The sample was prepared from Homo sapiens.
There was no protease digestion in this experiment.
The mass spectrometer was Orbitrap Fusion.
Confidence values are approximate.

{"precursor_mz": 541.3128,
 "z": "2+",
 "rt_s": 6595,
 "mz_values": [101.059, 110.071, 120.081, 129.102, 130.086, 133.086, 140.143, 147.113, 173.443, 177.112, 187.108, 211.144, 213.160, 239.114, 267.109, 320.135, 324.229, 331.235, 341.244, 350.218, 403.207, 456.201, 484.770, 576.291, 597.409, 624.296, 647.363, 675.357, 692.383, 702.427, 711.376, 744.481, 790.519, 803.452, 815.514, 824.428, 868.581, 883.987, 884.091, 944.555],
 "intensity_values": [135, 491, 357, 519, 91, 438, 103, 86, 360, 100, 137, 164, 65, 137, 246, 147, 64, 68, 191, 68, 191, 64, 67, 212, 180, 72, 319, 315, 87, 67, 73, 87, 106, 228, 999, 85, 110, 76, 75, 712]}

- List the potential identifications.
  HEAFPLRVI (0.99)

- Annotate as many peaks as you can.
  imm H at 110.071, imm F at 120.081, internal PL at 211.144, y2-H2O at 213.160, a2 at 239.114, b2 at 267.109, b3-H2O at 320.135, y5 at 597.409, y6 at 744.481, y7 at 815.514, y8 at 944.555